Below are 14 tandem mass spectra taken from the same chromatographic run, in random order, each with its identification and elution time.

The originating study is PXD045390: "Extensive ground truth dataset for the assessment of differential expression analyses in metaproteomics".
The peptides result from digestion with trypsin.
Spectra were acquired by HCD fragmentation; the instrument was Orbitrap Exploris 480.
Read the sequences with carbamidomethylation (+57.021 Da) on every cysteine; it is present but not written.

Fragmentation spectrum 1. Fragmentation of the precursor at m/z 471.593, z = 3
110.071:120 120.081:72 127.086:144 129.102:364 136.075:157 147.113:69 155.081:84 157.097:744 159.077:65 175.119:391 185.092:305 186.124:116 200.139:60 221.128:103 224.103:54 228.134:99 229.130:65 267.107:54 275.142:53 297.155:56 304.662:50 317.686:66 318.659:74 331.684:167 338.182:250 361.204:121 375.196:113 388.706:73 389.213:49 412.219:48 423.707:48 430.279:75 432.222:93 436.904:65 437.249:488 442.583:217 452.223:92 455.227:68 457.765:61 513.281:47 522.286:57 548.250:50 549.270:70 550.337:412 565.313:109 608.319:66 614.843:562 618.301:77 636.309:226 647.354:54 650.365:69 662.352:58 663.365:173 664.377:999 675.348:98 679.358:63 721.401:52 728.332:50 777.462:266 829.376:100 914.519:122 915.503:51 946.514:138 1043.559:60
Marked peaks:
y1 +R 175.119
y2 +Y 338.182
y3 +V 437.249
y4 +I 550.337
y5 +N 664.377
y6 +L 777.462
y7 +H 914.519
y7²⁺ 457.765
y8 +E 1043.559
y8²⁺ 522.286
y10²⁺ +GK 614.843
y11²⁺ +P 663.365
y11³⁺ 442.583
b2 +SP 185.092
b6 636.309
b6²⁺ 318.659
b7²⁺ +L 375.196
b8²⁺ +N 432.222
y5-NH3 647.354
y8-H2O²⁺ 513.281
b3-H2O 224.103
b6-H2O 618.301
b8-NH3²⁺ 423.707
a2 157.097
internal PG-CO 127.086
internal PG 155.081
internal GK 186.124
internal LN-CO 200.139
internal LN 228.134
internal EH 267.107
internal PGKE 412.219
internal GKEH 452.223
Imm-H 110.071
Imm-Y 136.075
Likeliest peptide: SPGKEHLNIVYR, very strong, 99%
Eluted at 45.2 min

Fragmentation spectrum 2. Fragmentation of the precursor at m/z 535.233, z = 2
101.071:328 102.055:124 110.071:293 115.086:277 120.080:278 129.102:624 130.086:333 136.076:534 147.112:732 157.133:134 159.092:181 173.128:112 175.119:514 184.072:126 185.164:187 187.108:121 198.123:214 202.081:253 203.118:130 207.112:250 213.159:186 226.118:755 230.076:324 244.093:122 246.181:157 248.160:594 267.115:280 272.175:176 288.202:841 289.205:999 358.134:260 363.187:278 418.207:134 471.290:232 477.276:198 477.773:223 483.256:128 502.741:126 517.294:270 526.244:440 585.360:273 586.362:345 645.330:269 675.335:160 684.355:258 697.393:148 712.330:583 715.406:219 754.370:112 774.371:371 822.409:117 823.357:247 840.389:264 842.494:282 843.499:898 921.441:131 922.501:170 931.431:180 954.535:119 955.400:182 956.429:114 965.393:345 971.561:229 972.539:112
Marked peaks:
y1 +K 147.112
y2 +T 248.160
y3 +D 363.187
y4 +Y 526.244
y5 +W 712.330
y6 +Q 840.389
y7 +D 955.400
b2 +ND 230.076
b3 +Q 358.134
y1-H2O 129.102
y1-NH3 130.086
y6-NH3 823.357
a2 202.081
Imm-Q 101.071
Imm-Y 136.076
Imm-W 159.092
Likeliest peptide: NDQWYDTK, very strong, 99%
Eluted at 51.9 min

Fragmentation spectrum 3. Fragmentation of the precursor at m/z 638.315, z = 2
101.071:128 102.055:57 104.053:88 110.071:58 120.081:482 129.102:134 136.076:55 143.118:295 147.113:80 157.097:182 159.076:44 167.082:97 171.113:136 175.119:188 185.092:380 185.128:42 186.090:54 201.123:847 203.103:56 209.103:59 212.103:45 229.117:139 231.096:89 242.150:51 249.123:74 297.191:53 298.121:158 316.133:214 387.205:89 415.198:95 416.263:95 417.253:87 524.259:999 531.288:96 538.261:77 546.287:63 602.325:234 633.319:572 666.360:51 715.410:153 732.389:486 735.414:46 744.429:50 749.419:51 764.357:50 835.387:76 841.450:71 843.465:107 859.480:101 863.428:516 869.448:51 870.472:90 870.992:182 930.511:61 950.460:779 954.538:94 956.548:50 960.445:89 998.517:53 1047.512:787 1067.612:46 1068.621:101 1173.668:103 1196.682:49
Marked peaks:
y1 +R 175.119
y4 +ELE 546.287
y5 +S 633.319
y6 +V 732.389
y7 +M 863.428
y8 +S 950.460
y9 +P 1047.512
y9²⁺ 524.259
b2 +DI 229.117
a2 201.123
internal PS-CO 157.097
internal PS-H2O 167.082
internal PS 185.092
internal PSM-H2O 298.121
internal PSM 316.133
internal PSMV 415.198
Imm-E 102.055
Imm-M 104.053
Likeliest peptide: DIPSMVSELER, very strong, 99%
Probably co-isolated: AVSANRLELLQIADAVAR, 3+, precursor 637.36. Ions: b2 171.113, y4 416.263, y5 531.288, y6 602.325, y7 715.410, b8 841.450, y8 843.465, b9 954.538, y9 956.548
Eluted at 105.1 min

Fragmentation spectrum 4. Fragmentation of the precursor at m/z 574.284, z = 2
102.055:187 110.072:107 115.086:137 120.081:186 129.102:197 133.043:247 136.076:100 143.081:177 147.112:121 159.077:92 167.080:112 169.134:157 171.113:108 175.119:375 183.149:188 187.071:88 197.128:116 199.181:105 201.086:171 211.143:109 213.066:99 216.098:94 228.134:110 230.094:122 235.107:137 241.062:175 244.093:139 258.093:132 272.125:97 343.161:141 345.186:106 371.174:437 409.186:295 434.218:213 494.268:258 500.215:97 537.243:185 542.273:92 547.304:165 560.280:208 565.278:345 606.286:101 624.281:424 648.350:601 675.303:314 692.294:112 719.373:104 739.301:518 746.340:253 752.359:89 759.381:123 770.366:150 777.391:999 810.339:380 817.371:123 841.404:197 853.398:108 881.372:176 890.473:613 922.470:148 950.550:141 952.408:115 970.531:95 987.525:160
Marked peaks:
y1 +R 175.119
y3 +MQ 434.218
y4 +I 547.304
y5 +T 648.350
y6 +E 777.391
y7 +I 890.473
y8 +P 987.525
y8²⁺ 494.268
b2 +CP 258.093
b3 +I 371.174
b4 +E 500.215
y6-H2O 759.381
a1 133.043
a2 230.094
parent-H2O²⁺ 565.278
Imm-E 102.055
Likeliest peptide: CPIETIMQR, very strong, 99%
Probably co-isolated: GGINEVAEAAADSQSM(ox)R, 3+, precursor 574.60. Ions: b3 228.134, y3 409.186, y4 537.243, y5 624.281, y6 739.301, b8 770.366, y7 810.339, b9 841.404, y8 881.372, y9 952.408
Eluted at 67.8 min

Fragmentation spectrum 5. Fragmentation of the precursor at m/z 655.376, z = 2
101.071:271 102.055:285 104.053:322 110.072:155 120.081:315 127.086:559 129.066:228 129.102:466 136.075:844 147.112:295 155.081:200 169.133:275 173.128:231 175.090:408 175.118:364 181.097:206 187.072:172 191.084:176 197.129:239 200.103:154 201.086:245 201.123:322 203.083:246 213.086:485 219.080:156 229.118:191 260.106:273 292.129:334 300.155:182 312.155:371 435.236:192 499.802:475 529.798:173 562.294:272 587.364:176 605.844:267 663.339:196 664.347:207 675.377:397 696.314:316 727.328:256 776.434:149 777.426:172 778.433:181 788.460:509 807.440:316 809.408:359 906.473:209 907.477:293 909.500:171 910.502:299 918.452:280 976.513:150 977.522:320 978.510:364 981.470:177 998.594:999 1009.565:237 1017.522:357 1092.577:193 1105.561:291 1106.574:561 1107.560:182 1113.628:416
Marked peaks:
y1 +R 175.118
y5 562.294
y6 +L 675.377
y7 +L 788.460
y9 +PI 998.594
y9²⁺ 499.802
y10 +D 1113.628
y11²⁺ +P 605.844
b2 +VP 197.129
b3 +D 312.155
a2 169.133
Likeliest peptide: VPDPILLNSVSR, very strong, 99%
Eluted at 91.0 min

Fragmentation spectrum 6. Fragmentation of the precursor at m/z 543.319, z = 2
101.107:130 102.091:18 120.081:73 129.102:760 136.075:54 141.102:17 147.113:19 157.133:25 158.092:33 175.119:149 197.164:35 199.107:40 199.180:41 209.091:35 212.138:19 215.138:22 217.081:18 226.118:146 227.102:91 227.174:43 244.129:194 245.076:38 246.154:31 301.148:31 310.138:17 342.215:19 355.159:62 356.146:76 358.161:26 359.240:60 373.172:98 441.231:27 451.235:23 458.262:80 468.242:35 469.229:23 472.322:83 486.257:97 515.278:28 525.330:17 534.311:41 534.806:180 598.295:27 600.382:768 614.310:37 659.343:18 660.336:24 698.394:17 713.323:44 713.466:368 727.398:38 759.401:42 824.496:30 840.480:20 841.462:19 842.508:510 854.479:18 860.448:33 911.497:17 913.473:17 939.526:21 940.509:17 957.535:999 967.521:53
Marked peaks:
y1 +R 175.119
y2 +A 246.154
y3 +L 359.240
y4 +L 472.322
y6 +GA 600.382
y7 +L 713.466
y8 +E 842.508
y9 +D 957.535
b2 +KD 244.129
b3 +E 373.172
b4 +L 486.257
b6 +GA 614.310
b7 +L 727.398
b8 +L 840.480
y1-NH3 158.092
y3-NH3 342.215
y8-H2O 824.496
y9-H2O 939.526
y9-NH3 940.509
b2-H2O 226.118
b2-NH3 227.102
b3-H2O 355.159
b3-NH3 356.146
b4-H2O 468.242
b4-NH3 469.229
a1 101.107
a4 458.262
parent-H2O²⁺ 534.311
parent-NH3²⁺ 534.806
internal LL-CO 199.180
internal DE-CO 217.081
internal LL 227.174
internal DE 245.076
internal DEL 358.161
Likeliest peptide: KDELGALLAR, very strong, 99%
Eluted at 69.0 min

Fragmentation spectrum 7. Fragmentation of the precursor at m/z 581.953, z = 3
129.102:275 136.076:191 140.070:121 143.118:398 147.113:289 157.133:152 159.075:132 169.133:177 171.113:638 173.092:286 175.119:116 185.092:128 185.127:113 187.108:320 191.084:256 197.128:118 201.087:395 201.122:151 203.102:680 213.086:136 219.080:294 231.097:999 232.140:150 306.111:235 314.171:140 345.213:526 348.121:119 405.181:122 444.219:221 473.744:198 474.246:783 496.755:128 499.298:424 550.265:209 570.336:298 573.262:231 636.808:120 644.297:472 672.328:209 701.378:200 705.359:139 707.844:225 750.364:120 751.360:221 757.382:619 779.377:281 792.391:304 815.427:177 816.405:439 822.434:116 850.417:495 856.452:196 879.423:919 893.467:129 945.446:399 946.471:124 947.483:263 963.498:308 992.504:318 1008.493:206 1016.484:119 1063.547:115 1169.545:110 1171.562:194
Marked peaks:
y1 +K 147.113
y3 +PT 345.213
y7 822.434
y8 +A 893.467
y9 +D 1008.493
y10 +Y 1171.562
y11²⁺ +T 636.808
y12²⁺ +A 672.328
y13²⁺ +A 707.844
y14²⁺ +V 757.382
b2 +TE 231.097
y1-H2O 129.102
b2-H2O 213.086
a2 203.102
Imm-Y 136.076
Likeliest peptide: TEVAATYDAYKADPTK, very strong, 99%
Probably co-isolated: M(ox)AEDMAPNLR, 2+, precursor 582.26. Ions: y1 175.119, b2 219.080, b3 348.121, y4 499.298, y5 570.336, y6 701.378, y7 816.405, y8 945.446, y9 1016.484
Eluted at 55.3 min

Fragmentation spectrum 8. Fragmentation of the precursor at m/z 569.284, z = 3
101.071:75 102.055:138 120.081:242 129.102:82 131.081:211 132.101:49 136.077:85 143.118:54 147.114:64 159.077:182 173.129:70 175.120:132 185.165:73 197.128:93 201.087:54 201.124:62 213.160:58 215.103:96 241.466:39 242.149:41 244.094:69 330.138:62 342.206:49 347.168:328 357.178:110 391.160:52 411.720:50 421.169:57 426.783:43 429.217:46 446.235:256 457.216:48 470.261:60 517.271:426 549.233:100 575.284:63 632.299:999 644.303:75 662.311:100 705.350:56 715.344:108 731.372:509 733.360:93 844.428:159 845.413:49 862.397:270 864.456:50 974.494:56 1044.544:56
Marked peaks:
y1 +R 175.120
y3 +GD 347.168
y4 +V 446.235
y5 +A 517.271
y6 +D 632.299
y7 +V 731.372
y10 +AEI 1044.544
b2 +SA 159.077
b4 +FD 421.169
b5 +Q 549.233
b6 +L 662.311
b7 +A 733.360
b8 +E 862.397
y3-NH3 330.138
y4-NH3 429.217
y7-H2O²⁺ 357.178
b6-H2O 644.303
b7-H2O 715.344
a2 131.081
internal IV-CO 185.165
internal AE 201.087
internal IV 213.160
internal VD 215.103
internal QL 242.149
internal DQ 244.094
internal EIV 342.206
internal FDQ 391.160
Imm-Q 101.071
Imm-E 102.055
Imm-F 120.081
Likeliest peptide: SAFDQLAEIVDAVGDR, very strong, 99%
Eluted at 125.5 min

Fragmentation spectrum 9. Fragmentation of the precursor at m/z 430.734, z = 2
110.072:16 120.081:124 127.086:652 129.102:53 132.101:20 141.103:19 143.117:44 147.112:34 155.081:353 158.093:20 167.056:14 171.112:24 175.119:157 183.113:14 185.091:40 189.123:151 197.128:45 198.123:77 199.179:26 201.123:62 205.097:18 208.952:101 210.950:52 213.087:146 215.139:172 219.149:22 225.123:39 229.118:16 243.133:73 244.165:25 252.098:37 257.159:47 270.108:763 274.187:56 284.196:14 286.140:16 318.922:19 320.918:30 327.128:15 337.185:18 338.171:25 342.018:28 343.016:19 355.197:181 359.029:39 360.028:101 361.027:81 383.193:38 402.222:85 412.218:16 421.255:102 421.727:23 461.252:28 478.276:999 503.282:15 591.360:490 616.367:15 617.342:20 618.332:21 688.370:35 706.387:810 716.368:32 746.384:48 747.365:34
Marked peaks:
y1 +R 175.119
y2 +V 274.187
y3 +F 421.255
y4 +G 478.276
y5 +L 591.360
y6 +D 706.387
y7²⁺ +P 402.222
b2 +GP 155.081
b3 +D 270.108
b4 +L 383.193
y1-NH3 158.093
y2-NH3 257.159
y4-NH3 461.252
y6-H2O 688.370
b3-H2O 252.098
a2 127.086
a4 355.197
parent-H2O²⁺ 421.727
internal LG-CO 143.117
internal LG 171.112
internal PD-CO 185.091
internal DL-CO 201.123
internal GF 205.097
internal PD 213.087
internal DL 229.118
internal DLG 286.140
Imm-F 120.081
Likeliest peptide: GPDLGFVR, very strong, 99%
Eluted at 70.8 min

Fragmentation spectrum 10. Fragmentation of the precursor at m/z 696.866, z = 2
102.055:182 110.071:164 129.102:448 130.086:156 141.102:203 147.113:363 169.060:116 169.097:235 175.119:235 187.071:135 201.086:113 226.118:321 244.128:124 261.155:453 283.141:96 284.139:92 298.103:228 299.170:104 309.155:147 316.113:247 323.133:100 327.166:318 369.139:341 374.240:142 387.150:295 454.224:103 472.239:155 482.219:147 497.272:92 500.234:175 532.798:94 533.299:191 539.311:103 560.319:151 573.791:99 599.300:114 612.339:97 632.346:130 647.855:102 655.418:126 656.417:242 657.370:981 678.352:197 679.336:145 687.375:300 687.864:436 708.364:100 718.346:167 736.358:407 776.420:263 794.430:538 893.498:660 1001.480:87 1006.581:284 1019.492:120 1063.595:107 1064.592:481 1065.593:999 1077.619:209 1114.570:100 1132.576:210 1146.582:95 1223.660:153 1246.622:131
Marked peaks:
y1 +K 147.113
y2 +N 261.155
y3 +I 374.240
y4 +W 560.319
y5 +P 657.370
y6 +H 794.430
y7 +V 893.498
y8 +I 1006.581
y9 +A 1077.619
y9²⁺ 539.311
y11²⁺ +GE 632.346
b2 +EG 187.071
b3 +E 316.113
b4 +A 387.150
b5 +I 500.234
b6 +V 599.300
b7 +H 736.358
b9 +PW 1019.492
b10 +I 1132.576
b11 +N 1246.622
y1-H2O 129.102
y1-NH3 130.086
y2-NH3 244.128
b2-H2O 169.060
b3-H2O 298.103
b4-H2O 369.139
b5-H2O 482.219
b7-H2O 718.346
b9-H2O 1001.480
b10-H2O 1114.570
a1 102.055
a5 472.239
a7 708.364
parent-H2O²⁺ 687.864
internal EA 201.086
internal PW 284.139
Imm-H 110.071
Likeliest peptide: EGEAIVHPWINK, very strong, 99%
Eluted at 67.5 min

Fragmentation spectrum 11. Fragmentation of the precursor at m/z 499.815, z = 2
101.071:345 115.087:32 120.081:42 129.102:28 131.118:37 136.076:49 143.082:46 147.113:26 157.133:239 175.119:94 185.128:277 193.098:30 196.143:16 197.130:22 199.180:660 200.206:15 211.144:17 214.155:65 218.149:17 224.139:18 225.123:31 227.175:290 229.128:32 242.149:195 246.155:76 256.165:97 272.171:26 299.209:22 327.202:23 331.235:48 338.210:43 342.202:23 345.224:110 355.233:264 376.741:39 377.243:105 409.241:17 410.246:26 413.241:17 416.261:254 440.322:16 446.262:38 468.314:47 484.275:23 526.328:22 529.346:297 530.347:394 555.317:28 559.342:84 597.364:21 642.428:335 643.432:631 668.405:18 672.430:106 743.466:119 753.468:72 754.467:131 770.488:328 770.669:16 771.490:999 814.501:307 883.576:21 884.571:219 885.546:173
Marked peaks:
y1 +K 147.113
y2 +A 218.149
y3 +L 331.235
y4 +D 446.262
y5 +L 559.342
y6 +L 672.430
y7 +A 743.466
y8 +A 814.501
y9 +A 885.546
b2 +LA 185.128
b3 +A 256.165
b4 +A 327.202
b7 +LLD 668.405
y1-H2O 129.102
a2 157.133
a4 299.209
Likeliest peptide: LAAALLDLAK, very strong, 99%
Probably co-isolated: ILQLLAVAR, 2+, precursor 498.83. Ions: y1 175.119, b2 227.175, y2 246.155, y3 345.224, b3 355.233, y4 416.261, y5 529.346, y6 642.428, y7 770.488, y8 883.576
Eluted at 95.2 min

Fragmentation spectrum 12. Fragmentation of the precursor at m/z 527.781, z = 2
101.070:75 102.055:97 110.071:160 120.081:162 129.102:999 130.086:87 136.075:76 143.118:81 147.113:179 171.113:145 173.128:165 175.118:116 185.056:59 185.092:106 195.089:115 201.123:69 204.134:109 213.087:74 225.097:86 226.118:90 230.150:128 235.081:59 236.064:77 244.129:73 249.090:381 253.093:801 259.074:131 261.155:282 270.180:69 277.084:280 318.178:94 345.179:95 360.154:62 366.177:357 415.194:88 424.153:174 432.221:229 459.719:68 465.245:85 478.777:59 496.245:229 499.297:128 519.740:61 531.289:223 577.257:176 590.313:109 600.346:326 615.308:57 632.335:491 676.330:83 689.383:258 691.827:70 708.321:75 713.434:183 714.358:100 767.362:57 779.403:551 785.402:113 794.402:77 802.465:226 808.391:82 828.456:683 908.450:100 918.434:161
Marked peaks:
y1 +K 147.113
y2 +N 261.155
y5 +TLD 590.313
y6 +V 689.383
y7 +I 802.465
b2 +DH 253.093
b3 +I 366.177
b4 +V 465.245
b7 +TLD 794.402
b8 +N 908.450
y1-H2O 129.102
y1-NH3 130.086
y2-NH3 244.129
b2-H2O 235.081
a2 225.097
Imm-H 110.071
Likeliest peptide: DHIVTLDNK, very strong, 99%
Probably co-isolated: M(ox)EFTVNNGK, 2+, precursor 528.24. Ions: y2 204.134, b2 277.084, y3 318.178, b3 424.153, y4 432.221, y5 531.289, y6 632.335, y7 779.403
Eluted at 44.7 min

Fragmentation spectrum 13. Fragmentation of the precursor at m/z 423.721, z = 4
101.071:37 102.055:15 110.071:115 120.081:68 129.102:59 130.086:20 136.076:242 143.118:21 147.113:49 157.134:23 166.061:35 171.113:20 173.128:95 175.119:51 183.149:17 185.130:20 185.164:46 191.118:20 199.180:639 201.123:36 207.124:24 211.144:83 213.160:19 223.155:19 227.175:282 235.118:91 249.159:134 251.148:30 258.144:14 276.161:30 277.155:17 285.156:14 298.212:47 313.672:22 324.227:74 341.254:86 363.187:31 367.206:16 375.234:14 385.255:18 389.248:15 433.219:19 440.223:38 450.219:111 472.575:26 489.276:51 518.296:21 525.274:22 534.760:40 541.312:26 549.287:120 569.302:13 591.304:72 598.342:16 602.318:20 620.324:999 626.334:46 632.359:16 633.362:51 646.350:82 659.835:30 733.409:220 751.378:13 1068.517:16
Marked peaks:
y1 +R 175.119
y3 +VT 375.234
y4 +N 489.276
y5 +H 626.334
y5²⁺ 313.672
y9 1068.517
y9²⁺ 534.760
y10²⁺ +L 591.304
y11²⁺ +H 659.835
y11³⁺ 440.223
y12³⁺ +P 472.575
b2 +LY 277.155
y7-NH3²⁺ 433.219
a2 249.159
Imm-Q 101.071
Imm-H 110.071
Imm-Y 136.076
Likeliest peptide: LYPHLADQQHNVTR, very strong, 99%
Probably co-isolated: LLAVSSEK, 2+, precursor 423.75. Ions: y1 147.113, b2 227.175, b3 298.212, y3 363.187, y4 450.219, y5 549.287, y6 620.324, y7 733.409
Eluted at 46.1 min

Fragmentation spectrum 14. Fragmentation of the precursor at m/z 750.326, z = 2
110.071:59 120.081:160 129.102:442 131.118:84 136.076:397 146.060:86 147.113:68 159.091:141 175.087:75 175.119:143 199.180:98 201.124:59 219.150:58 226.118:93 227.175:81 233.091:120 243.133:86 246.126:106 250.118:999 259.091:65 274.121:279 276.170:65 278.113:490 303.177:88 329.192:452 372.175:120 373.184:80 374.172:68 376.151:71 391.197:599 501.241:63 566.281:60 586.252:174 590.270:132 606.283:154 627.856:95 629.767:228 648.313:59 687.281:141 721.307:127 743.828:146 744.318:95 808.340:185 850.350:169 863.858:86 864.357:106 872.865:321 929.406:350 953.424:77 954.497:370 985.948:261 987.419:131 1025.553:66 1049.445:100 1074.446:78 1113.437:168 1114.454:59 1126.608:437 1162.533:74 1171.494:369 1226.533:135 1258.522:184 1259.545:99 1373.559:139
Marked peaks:
y1 +R 175.119
y3 +PG 329.192
y5 +GD 501.241
y6 +F 648.313
y10 1113.437
y11 +L 1226.533
b2 +IC 274.121
y10-CH4SO 1049.445
y11-CH4SO 1162.533
b5-H2O 586.252
a2 246.126
Imm-F 120.081
Likeliest peptide: ICLGCM(ox)TFGDPGR, very strong, 99%
Probably co-isolated: NYLLEELDSPSHEDSSEAGR, 3+, precursor 750.01. Ions: b2 278.113, y3 303.177, b3 391.197, y6 606.283, y7 721.307, y8 850.350, y10 1074.446, y11 1171.494, y12 1258.522, y13 1373.559
Eluted at 81.4 min